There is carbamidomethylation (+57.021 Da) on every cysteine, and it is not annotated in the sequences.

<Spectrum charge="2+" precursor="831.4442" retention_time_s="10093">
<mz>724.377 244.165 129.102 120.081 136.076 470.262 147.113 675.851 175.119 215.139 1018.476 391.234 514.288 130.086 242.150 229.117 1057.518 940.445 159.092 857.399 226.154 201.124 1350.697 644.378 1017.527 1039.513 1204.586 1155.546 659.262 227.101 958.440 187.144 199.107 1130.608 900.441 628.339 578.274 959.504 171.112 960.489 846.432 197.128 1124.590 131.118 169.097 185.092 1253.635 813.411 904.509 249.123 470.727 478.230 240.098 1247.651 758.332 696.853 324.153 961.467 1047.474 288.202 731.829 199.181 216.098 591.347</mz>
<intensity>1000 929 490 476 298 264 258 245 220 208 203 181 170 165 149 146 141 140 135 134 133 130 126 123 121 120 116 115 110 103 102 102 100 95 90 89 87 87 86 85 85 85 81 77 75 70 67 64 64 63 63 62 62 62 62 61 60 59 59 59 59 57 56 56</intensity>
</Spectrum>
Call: ITPPEGYDVVTVFPK
Certainty: very high
PTMs: none
Chemical formula: C79H120N16O23
Theoretical neutral mass: 1660.8712 Da
Share of listed intensity explained: 58%
Protein's organism: Danio rerio
Fragment annotation:
120.081 imm(F)
129.102 y1-H2O
130.086 y1-NH3
136.076 imm(Y)
147.113 y1
171.112 TP-CO internal
187.144 a2
197.128 b2-H2O
199.107 TP internal
201.124 VT internal
215.139 b2
226.154 y2-H2O
227.101 PE internal
244.165 y2
324.153 PPE internal
391.234 y3
591.347 y5
659.262 PPEGYD internal
675.851 y12++
724.377 y13++
904.509 y8
1124.590 y10
1253.635 y11
1350.697 y12

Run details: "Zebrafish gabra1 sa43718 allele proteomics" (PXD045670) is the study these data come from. Sample: Danio rerio. Experimental condition: material: whole brain homogenate. The peptides come from proteins digested with trypsin. The instrument used was Q Exactive.